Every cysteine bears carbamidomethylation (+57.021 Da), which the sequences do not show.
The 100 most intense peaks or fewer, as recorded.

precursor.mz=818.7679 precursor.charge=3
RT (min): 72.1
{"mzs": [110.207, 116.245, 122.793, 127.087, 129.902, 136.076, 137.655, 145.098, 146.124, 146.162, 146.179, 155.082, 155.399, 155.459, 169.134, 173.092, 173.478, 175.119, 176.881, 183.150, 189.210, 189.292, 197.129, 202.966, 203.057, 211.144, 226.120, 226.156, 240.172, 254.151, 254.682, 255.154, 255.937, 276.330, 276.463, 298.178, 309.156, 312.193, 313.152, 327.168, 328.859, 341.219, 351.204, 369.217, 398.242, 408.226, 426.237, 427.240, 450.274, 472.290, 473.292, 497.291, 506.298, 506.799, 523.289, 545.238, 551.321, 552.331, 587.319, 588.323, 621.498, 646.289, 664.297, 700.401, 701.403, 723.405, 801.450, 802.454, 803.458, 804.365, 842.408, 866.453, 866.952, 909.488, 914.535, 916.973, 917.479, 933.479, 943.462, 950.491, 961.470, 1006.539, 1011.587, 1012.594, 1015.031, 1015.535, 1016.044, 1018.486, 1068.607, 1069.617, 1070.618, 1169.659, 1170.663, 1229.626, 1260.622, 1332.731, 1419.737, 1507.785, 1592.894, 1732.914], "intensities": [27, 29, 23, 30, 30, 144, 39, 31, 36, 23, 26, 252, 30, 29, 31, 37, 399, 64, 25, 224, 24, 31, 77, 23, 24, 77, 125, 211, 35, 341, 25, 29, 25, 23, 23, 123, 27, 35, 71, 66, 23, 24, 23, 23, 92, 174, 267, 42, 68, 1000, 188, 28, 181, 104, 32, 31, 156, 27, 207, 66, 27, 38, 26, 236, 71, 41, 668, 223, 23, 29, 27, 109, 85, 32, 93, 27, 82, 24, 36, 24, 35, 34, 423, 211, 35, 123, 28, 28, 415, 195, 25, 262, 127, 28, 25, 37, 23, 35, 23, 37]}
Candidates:
  TAPGVPVTPQSSYTGPITIDPVTR 0.99
PTMs: none
Molecular formula: C109H176N28O36
Precursor mass error: +0.7 ppm
Intensity explained: 79%
Backbone bonds with an ion: 16 of 23
Protein match: Periplasmic [NiFe] hydrogenase large subunit (hynA-1, Q72AS0)
Taxon: Nitratidesulfovibrio vulgaris
Measured neutral mass: 2453.282 Da
Fragment ions: 472.290 -> y4 | 801.450 -> y7 | 1011.587 -> y9 | 1068.607 -> y10 | 254.151 -> internal-PGV | 426.237 -> b5 | 1169.659 -> y11 | 155.082 -> b2-H2O | 700.401 -> y6 | 183.150 -> internal-PI-CO | 802.454 -> y7 M+1 | 1012.594 -> y9 M+1 | 587.319 -> y5 | 1069.617 -> y10 M+1 | 473.292 -> y4 M+1 | 506.298 -> y9²⁺ | 408.226 -> b5-H2O | 551.321 -> internal-PGVPVT | 136.076 -> imm. Y | 1170.663 -> y11 M+1 | 226.120 -> internal-PQ | 298.178 -> internal-PVT | 866.453 -> y16²⁺ | 506.799 -> y9²⁺ M+1 | 914.535 -> y8 | 398.242 -> a5 | 866.952 -> y16²⁺ M+1 | 197.129 -> internal-VP | 211.144 -> internal-PI | 313.152 -> internal-PQS | 701.403 -> y6 M+1 | 450.274 -> internal-PGVPV | 327.168 -> b4 | 588.323 -> y5 M+1 | 175.119 -> y1 | 427.240 -> b5 M+1 | 723.405 -> b8 | 173.092 -> b2 | 1332.731 -> y12 | 312.193 -> internal-PIT | 1015.031 -> y19²⁺ | 523.289 -> b6 | 169.134 -> internal-VP-CO | 145.098 -> a2 | 255.154 -> internal-PGV M+1 | 497.291 -> y9-H2O²⁺ | 309.156 -> b4-H2O | 916.973 -> y17²⁺ | 664.297 -> internal-PQSSYT | 1070.618 -> y10 M+2 | 803.458 -> y7 M+2 | 369.217 -> internal-TGPI | 351.204 -> internal-PGVP

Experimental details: The sample originates from Nitratidesulfovibrio vulgaris str. Hildenborough. Recorded for this sample: strain: Hildenborough DSM 644; material: whole cell pellet; treatment: no sulfamethoxazole; dose: 0 µM; medium: hydrogen, acetate, sulfate; time: day 31, late stationary phase; extract: tryptic digest of crude extract. Digestion enzyme: trypsin. Mass spectrometer Orbitrap Fusion, fragmentation HCD.